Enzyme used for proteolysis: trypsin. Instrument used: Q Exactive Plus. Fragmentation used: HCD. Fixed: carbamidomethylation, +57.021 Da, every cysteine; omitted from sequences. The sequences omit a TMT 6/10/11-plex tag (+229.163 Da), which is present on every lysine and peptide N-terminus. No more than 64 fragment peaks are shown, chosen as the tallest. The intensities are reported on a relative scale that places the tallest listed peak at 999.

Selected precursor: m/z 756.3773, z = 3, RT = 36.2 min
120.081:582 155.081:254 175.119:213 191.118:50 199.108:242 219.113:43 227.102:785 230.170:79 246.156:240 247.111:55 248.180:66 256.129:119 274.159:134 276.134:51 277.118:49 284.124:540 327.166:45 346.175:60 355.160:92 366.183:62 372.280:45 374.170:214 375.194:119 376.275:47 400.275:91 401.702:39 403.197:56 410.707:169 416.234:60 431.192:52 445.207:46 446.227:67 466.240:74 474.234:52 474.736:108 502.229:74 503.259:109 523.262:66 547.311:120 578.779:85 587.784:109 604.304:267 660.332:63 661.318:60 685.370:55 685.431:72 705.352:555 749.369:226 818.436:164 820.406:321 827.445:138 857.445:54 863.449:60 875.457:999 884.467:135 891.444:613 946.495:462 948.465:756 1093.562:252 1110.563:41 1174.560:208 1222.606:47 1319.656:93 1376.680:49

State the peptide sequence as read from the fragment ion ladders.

With m/z 756.3773 and charge 3+, the precursor has a neutral mass of 2266.110 Da.

y-ion ladder, read starting at the C-terminus, from H2O plus a proton (19.018):
y1 175.119: +156.101 = R
y2 246.156: +71.037 = A
y3 375.194: +129.038 = E
y4 503.259: +128.065 = Q
y5 604.304: +101.045 = T
y6 705.352: +101.048 = T
y7 818.436: +113.084 = L/I
y8 875.457: +57.021 = G
y9 946.495: +71.038 = A
y10 1093.562: +147.067 = F
y11 1222.606: +129.044 = E
y12 1319.656: +97.050 = P
y13 1376.680: +57.024 = G
Remaining mass between the last y ion and MH+: 890.44 = a stretch that the mass alone does not identify

Take a proton (1.007) as the start and read the b series from the N-terminus:
b2 400.275: +399.268 = a gap that fits A + V, or G + L/I, after taking off the terminal +229.16 (order open)
b3 547.311: +147.036 = M(+15.99)
b5 749.369: +202.058 = a gap that fits A + M, or D + S (order open)
b6 820.406: +71.037 = A
b7 891.444: +71.038 = A
b8 948.465: +57.021 = G
b10 1174.560: +226.095 = a gap that fits E + P (order open)

The steps fix <399.268>M(ox)<202.058>AAGPEFAGLTTQEAR, where a mass stands for residues that they leave open. Leu and Ile weigh the same, so both are written L.

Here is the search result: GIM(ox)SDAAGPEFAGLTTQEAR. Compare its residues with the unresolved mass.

The gap of 399.268 is (tmt)-GI, calculated 399.268.
The gap of 202.058 is SD, calculated 202.059.
Total: 2266.110 Da calculated, 2266.110 Da from the precursor.

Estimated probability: 99%
Matched peaks: 120.081 -> imm(F), 155.081 -> internal GP, 175.119 -> y1, 191.118 -> internal FA-CO, 199.108 -> internal PE-CO, 219.113 -> internal FA, 227.102 -> internal PE, 230.170 -> intact tag, 246.156 -> y2, 276.134 -> internal FAG, 277.118 -> internal EF, 284.124 -> internal GPE, 355.160 -> internal AGPE, 372.280 -> a2, 374.170 -> internal PEF, 375.194 -> y3, 400.275 -> b2, 431.192 -> internal GPEF, 445.207 -> internal PEFA, 502.229 -> internal PEFAG, 503.259 -> y4, 547.311 -> b3, 604.304 -> y5, 660.332 -> y12++, 685.370 -> b5-CH4SO, 705.352 -> y6, 749.369 -> b5, 818.436 -> y7, 820.406 -> b6, 827.445 -> b7-CH4SO, 857.445 -> y8-H2O, 863.449 -> a7, 875.457 -> y8, 884.467 -> b8-CH4SO, 891.444 -> b7, 946.495 -> y9, 948.465 -> b8, 1093.562 -> y10, 1110.563 -> b10-CH4SO, 1174.560 -> b10, 1222.606 -> y11, 1319.656 -> y12, 1376.680 -> y13